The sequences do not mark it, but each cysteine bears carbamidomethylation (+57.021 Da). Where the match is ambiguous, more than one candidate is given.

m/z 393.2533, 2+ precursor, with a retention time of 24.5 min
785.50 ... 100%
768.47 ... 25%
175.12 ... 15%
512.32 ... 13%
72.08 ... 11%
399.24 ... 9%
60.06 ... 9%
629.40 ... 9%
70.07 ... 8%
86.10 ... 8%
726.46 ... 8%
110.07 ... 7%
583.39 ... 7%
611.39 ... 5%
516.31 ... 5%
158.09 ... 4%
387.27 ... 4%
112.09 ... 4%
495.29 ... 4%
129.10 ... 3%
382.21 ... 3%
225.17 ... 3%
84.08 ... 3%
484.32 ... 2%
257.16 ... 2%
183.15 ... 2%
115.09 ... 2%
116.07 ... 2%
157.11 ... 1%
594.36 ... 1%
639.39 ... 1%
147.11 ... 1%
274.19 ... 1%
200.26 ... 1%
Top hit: QKAALVR
Assignment confidence: 95%
Competing matches: none found
Modifications: none; Elemental formula: C34H64N12O9; Error: +0.2 ppm; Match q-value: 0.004; Protein match: Magnesium-importing ATPase (mgtA, A0A0B7GW35); Precursor neutral mass: 784.492 Da; Specificity: one end was not made by the enzyme
Identified fragments:
p 785.50
y1 175.12
b5 512.32
immonium V 72.08
b4 399.24
immonium L/I 86.10
a6 583.39
b6 611.39
y1-NH3 158.09
y3 387.27
immonium R-NH3 112.09
b5-NH3 495.29
b4-NH3 382.21
immonium K-NH3 84.08
a5 484.32
b2 257.16
y1-H2O 157.11
b6-NH3 594.36
y2 274.19

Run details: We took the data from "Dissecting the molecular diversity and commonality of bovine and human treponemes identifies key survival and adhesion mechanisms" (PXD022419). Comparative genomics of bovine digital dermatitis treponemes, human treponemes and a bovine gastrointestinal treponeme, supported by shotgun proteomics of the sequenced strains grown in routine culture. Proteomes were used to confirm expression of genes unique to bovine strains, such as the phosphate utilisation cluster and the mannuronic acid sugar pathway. Sample details: organism: Treponema phagedenis; material: cell pellet. Proteolysis: trypsin. The mass spectrometer used for acquisition was Q Exactive.